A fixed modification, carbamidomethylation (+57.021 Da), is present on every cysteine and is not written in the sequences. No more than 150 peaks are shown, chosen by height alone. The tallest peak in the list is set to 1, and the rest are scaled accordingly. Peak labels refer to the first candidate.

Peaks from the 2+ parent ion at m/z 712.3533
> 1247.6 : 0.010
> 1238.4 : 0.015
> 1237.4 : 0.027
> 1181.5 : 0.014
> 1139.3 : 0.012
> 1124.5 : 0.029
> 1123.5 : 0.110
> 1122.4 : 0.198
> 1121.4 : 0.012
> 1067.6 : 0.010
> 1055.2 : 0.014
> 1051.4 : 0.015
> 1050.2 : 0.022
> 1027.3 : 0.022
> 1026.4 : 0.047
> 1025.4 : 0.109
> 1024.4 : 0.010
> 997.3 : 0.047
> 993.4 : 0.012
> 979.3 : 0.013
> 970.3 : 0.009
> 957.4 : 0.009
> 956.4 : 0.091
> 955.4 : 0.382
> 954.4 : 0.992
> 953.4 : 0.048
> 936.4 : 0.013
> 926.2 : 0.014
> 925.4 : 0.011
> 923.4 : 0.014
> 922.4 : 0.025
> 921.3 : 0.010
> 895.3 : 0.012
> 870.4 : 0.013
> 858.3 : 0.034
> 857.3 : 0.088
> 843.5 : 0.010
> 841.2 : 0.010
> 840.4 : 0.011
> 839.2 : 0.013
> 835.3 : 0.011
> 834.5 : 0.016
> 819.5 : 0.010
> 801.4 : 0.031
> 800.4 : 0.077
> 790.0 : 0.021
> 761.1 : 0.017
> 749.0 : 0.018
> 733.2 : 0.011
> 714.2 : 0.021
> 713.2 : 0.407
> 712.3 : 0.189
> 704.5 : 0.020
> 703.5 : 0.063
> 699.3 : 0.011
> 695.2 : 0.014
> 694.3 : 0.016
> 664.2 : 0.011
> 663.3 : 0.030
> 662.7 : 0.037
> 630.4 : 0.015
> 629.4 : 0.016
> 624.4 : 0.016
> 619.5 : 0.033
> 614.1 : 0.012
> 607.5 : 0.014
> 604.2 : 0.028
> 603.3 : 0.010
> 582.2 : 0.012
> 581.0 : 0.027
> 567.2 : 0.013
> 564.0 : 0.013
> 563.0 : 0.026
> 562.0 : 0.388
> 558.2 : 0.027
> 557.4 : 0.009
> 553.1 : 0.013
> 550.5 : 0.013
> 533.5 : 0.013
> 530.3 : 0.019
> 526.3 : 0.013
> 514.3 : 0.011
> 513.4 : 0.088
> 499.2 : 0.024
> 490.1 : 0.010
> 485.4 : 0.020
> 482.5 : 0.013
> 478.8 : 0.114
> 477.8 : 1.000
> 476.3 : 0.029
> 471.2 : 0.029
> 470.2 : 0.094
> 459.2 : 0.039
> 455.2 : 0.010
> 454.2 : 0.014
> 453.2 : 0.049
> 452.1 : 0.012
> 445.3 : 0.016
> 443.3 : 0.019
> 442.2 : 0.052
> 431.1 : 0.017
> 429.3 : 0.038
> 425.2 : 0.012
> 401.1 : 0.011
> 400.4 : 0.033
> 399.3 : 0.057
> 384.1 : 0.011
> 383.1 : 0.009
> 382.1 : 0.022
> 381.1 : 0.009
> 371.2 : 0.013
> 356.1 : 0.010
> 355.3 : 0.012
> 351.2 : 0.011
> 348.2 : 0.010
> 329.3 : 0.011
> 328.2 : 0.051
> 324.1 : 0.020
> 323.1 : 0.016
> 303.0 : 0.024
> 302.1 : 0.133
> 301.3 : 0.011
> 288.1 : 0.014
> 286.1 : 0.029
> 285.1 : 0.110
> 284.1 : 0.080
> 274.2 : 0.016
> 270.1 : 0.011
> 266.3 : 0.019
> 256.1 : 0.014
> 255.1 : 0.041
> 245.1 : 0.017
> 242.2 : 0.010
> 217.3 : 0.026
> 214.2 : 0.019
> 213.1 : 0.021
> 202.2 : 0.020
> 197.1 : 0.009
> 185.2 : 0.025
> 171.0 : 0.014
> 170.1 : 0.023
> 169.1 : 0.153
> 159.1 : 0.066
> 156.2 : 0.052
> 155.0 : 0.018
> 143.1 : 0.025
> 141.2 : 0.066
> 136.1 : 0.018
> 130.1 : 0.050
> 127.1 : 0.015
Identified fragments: 185.2 y1, 476.3 y3, 604.2 y4, 800.4 y6, 857.3 y7, 429.3 y7(2+), 954.4 y8, 477.8 y8(2+), 1025.4 y9, 513.4 y9(2+), 1122.4 y10, 562.0 y10(2+), 1237.4 y11, 619.5 y11(2+), 302.1 b2, 399.3 b3, 470.2 b4, 459.2 y3-NH3, 284.1 b2-H2O, 285.1 b2-NH3, 442.2 a4, 471.2 b4 iso1, 801.4 y6 iso1, 858.3 y7 iso1, 955.4 y8 iso1, 1026.4 y9 iso1, 1123.5 y10 iso1, 1238.4 y11 iso1
Assignment: WDPAPGPVQQYR[Label:13C(6)15N(4)]
Match confidence: secure, 99%
Runners-up: none
Calculated mass: 1422.6920 Da | Error: +0.1 ppm | Matched intensity: 58% | Cleavages seen: 9 of 11 | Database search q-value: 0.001 | Precursor neutral mass: 1422.692 Da | Residues whose order the peaks leave open: P7-V8, Q10-Y11

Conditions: Organism: Sus scrofa domesticus. Sample conditions: material: articular cartilage explant; medium: SILAC DMEM with 10% dialyzed FBS, heavy arginine and lysine. Cleavage enzyme: trypsin. How were the spectra acquired? On Orbitrap Fusion Lumos, using HCD. Expect fragment mass errors of up to 0.5 m/z.